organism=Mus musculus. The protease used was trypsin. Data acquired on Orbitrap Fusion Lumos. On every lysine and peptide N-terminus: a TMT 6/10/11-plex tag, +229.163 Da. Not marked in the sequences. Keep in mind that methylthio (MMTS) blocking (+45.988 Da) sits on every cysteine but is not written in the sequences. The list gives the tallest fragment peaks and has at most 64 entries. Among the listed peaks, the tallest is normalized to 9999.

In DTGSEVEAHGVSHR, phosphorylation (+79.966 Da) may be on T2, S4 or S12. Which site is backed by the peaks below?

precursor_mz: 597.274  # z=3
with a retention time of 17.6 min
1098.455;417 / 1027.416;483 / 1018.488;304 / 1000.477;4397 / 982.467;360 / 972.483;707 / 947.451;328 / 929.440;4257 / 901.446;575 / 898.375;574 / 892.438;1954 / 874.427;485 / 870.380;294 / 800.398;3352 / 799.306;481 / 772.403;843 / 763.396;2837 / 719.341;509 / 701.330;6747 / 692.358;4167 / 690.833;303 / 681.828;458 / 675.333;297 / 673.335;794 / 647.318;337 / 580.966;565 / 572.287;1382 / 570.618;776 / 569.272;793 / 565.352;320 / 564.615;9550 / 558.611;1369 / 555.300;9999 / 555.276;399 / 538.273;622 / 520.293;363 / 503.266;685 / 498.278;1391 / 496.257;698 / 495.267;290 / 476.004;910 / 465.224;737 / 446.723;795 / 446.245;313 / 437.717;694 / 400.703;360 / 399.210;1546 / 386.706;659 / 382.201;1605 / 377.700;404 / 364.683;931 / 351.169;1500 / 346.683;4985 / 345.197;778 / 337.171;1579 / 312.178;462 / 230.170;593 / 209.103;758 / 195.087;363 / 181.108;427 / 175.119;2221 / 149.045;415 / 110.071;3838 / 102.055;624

On the basis of b2 at 446.245 and b3 at 503.266, the site that fits is S4, not T2. With the modification on S4 there is a fit to y6++ at 346.683, y5 at 555.300 and y6 at 692.358; with it on S12 there is not. The residue carrying it is S4: DTGS[Phospho]EVEAHGVSHR.

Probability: 0.99
Ions assigned: y5 at 555.300; prec-H3PO4+++ at 564.615; b5-H3PO4 at 701.330; y6++ at 346.683; b8-H3PO4 at 1000.477; b7-H3PO4 at 929.440; y6 at 692.358; Imm-H at 110.071; b6-H3PO4 at 800.398; y7 at 763.396; y1 at 175.119; y8 at 892.438; y7++ at 382.201; y3 at 399.210; y4 at 498.278; b4-H3PO4 at 572.287; y8++ at 446.723; b9-H3PO4++ at 569.272; b1 at 345.197; int(AH) at 209.103; y9++ at 496.257; y8-H2O++ at 437.717; b3 at 503.266; Imm-E at 102.055; y5-NH3 at 538.273; tag ion at 230.170; b6 at 898.375; y8-H2O at 874.427; b7 at 1027.416; b5 at 799.306; y2 at 312.178; int(AH-CO) at 181.108; b8 at 1098.455; int(HG) at 195.087; b11-H3PO4++ at 647.318; b2 at 446.245; b12-H3PO4++ at 690.833; y6-NH3 at 675.333; a6 at 870.380